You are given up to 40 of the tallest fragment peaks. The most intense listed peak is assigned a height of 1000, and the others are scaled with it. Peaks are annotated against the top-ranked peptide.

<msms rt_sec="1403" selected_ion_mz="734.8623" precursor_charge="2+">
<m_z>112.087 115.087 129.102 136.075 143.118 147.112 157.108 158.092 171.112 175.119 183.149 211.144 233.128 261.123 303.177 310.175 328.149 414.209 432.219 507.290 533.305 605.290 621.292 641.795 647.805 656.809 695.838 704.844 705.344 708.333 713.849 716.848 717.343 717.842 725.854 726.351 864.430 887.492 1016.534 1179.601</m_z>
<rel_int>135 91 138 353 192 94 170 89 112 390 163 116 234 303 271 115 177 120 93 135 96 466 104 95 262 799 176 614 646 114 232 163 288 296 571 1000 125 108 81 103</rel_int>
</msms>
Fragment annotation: 112.087 [imm R-NH3] | 143.118 [a2] | 157.108 [y1-H2O] | 158.092 [y1-NH3] | 171.112 [b2] | 175.119 [y1] | 303.177 [y3] | 414.209 [y4-H2O] | 432.219 [y4] | 605.290 [b6] | 647.805 [b12^2] | 725.854 [p-H2O^2] | 726.351 [p-NH3^2] | 864.430 [y7]
Call: VAPLSDEFREGAR, carrying a sodium ion in place of a proton (+21.982 Da) at an undetermined site
Assignment confidence: low

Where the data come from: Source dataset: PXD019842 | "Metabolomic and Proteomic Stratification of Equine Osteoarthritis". Origin (species): Equus caballus. The sample: material: synovial fluid; extract: ProteoMiner depleted. The proteins underwent trypsin digestion. The experiment used Q Exactive as its mass spectrometer.